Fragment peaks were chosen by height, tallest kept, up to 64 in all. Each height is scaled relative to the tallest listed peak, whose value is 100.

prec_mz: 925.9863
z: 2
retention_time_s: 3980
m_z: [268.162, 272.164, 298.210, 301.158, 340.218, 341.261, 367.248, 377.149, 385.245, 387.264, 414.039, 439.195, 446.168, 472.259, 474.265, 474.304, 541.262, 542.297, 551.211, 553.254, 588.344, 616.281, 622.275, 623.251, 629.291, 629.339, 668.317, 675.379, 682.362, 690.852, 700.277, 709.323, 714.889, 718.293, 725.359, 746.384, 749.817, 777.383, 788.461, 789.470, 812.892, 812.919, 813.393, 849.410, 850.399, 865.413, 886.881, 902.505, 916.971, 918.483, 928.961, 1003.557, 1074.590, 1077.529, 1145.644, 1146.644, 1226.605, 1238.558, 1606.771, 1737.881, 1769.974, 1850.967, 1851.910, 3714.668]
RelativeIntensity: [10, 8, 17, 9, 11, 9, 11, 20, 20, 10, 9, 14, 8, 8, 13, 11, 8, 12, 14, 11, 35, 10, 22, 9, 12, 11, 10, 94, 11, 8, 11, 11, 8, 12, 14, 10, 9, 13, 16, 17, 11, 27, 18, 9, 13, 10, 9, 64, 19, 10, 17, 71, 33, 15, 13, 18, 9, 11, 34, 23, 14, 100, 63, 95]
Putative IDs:
- LIASSSM[Oxidation]AATNLSNSLVR (prob. 0.99)
Molecular formula: C76H135N23O28S | Theoretical neutral mass: 1849.9568 Da | Share of listed intensity explained: 48% | Bonds covered: 11 of 17 | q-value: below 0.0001 | Protein match: Protein lsb5 (lsb5, P87308) | Protein positions: 168-185 | Protein's organism: Schizosaccharomyces pombe | Measured neutral mass: 1849.958 Da
Peak annotations:
b3 298.210
internal-SM[Oxidation]AA 377.149
b4 385.245
y4 474.304
y5 588.344
y6 675.379
y14-NH3++ 725.359
b8 777.383
y7 788.461
y16++ 812.892
y16++ iso1 813.393
y8 902.505
prec-H2O++ 916.971
y9 1003.557
y10 1074.590
y16-H2O 1606.771
y17 1737.881
prec 1850.967

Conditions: The sample was obtained from Schizosaccharomyces pombe 927. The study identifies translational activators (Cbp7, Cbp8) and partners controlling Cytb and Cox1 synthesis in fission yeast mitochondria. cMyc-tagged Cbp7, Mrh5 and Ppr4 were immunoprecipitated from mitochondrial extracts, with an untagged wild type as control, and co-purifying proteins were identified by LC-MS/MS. Sample conditions: material: mitochondria; extract: anti-cMyc immunoprecipitate. Cleaved with trypsin. Acquired on timsTOF Pro.